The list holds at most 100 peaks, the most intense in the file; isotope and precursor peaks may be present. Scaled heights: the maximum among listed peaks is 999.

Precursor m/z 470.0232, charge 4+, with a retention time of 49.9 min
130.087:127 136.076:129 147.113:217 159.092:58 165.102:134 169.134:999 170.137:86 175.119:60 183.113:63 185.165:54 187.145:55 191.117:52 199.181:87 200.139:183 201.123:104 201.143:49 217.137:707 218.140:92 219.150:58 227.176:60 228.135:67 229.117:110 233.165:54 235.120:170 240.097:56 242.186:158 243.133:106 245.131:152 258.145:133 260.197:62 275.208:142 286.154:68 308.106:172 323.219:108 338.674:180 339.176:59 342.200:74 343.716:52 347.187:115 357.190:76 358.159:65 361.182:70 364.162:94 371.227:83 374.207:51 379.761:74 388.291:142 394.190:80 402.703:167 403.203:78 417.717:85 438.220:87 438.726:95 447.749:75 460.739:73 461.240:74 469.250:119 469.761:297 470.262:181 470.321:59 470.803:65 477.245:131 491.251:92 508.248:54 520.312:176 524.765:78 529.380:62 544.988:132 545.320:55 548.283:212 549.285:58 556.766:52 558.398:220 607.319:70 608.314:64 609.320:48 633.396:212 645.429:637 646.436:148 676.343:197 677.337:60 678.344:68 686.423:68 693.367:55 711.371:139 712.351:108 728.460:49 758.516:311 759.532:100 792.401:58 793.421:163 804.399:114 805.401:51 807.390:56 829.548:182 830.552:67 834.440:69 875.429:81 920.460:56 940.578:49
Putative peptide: LMPHELAQQALSGILKK
How sure: 0.99
PTMs: none
Theoretical neutral mass: 1876.0604 Da
Explained intensity: 42%
Bond coverage: 11 of 16
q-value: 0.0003
Source protein: acetyl-CoA C-acyltransferase (PSYICH_LOCUS14316, A0A9P0DD85)
Position in protein: 69-85
Residues the ladder does not order: L1-M2, P3-L6, G13-I14
Fragment annotation: 130.087: y1-NH3; 147.113: y1; 217.137: a2; 218.140: a2 isotope; 245.131: b2; 258.145: internal-LSG; 275.208: y2; 323.219: y6 2+; 361.182: b6 2+; 364.162: internal-PHE; 371.227: internal-LSGI; 379.761: y7 2+; 388.291: y3; 460.739: b8 2+; 461.240: b4-H2O; 477.245: internal-PHEL; 524.765: b9 2+; 544.988: y15 3+; 545.320: y15 3+ isotope; 548.283: internal-PHELA; 549.285: internal-PHELA isotope; 558.398: y5; 608.314: b11-NH3 2+; 645.429: y6; 646.436: y6 isotope; 676.343: internal-PHELAQ; 758.516: y7; 792.401: b7; 793.421: b15-NH3 2+; 829.548: y8; 830.552: y8 isotope; 920.460: b8; 940.578: y9-NH3

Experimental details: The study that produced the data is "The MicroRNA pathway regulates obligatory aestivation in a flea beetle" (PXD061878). The sample analysed here came from Psylliodes chrysocephalus. Experimental condition: material: whole body, adult females (pool of 4). The sample was digested using trypsin. Instrument: Q Exactive (fragmentation by HCD).